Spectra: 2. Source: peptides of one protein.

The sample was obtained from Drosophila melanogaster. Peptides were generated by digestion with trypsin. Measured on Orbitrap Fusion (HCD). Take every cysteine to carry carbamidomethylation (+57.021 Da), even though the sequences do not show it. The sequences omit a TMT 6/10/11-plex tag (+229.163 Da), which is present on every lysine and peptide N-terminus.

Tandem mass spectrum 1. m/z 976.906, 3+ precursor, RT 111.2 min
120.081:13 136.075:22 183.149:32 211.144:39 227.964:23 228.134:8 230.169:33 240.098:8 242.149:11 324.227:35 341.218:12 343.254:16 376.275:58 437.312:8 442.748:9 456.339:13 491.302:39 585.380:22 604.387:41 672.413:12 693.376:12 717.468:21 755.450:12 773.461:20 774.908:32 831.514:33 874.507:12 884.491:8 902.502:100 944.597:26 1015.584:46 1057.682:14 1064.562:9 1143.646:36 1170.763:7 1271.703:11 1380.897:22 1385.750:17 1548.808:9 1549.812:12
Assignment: LLESTELQQNYPILLLNLIDK
Estimated probability: 99%
Assigned peaks:
120.081 13 n/a
136.075 22 imm. Y
183.149 32 int. PI-28
211.144 39 int. PI
227.964 23 n/a
228.134 8 int. LN
230.169 33 whole tag
240.098 8 n/a
242.149 11 int. LQ
324.227 35 int. PIL
341.218 12 int. LLN
343.254 16 b1
376.275 58 y1
437.312 8 int. PILL
442.748 9 n/a
456.339 13 b2
491.302 39 y2
585.380 22 b3
604.387 41 y3
672.413 12 b4
693.376 12 n/a
717.468 21 y4
755.450 12 b5-18
773.461 20 b5
774.908 32 n/a
831.514 33 y5
874.507 12 a6
884.491 8 b6-18
902.502 100 b6
944.597 26 y6
1015.584 46 b7
1057.682 14 y7
1064.562 9 n/a
1143.646 36 b8
1170.763 7 y8
1271.703 11 b9
1380.897 22 y10
1385.750 17 b10
1548.808 9 b11
1549.812 12 b11 iso1

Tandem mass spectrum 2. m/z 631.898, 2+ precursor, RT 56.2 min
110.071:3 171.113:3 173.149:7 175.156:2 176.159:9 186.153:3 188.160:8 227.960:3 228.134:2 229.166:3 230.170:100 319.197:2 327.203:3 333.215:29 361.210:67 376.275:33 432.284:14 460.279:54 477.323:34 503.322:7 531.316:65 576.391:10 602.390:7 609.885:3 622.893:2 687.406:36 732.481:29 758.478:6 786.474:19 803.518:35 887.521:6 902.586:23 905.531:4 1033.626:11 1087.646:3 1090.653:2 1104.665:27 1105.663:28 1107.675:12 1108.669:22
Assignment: MVAVGVTK
Estimated probability: 99%
Assigned peaks:
110.071 3 n/a
171.113 3 int. VA
173.149 7 n/a
175.156 2 n/a
176.159 9 n/a
186.153 3 n/a
188.160 8 n/a
227.960 3 n/a
228.134 2 int. AVG
229.166 3 n/a
230.170 100 whole tag
319.197 2 n/a
327.203 3 int. VAVG
333.215 29 a1
361.210 67 b1
376.275 33 y1
432.284 14 a2
460.279 54 b2
477.323 34 y2
503.322 7 a3
531.316 65 b3
576.391 10 y3
602.390 7 n/a
609.885 3 n/a
622.893 2 prec-18(2+)
687.406 36 b5
732.481 29 y5
758.478 6 a6
786.474 19 b6
803.518 35 y6
887.521 6 b7
902.586 23 y7
905.531 4 n/a
1033.626 11 n/a
1087.646 3 n/a
1090.653 2 n/a
1104.665 27 n/a
1105.663 28 n/a
1107.675 12 n/a
1108.669 22 n/a

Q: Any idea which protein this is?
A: Exportin-2 (Cse1, Q9XZU1).

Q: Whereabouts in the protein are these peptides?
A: LLESTELQQNYPILLLNLIDK (32-52), MVAVGVTK (844-851).

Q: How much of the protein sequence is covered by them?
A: 29 of 975 residues (3%).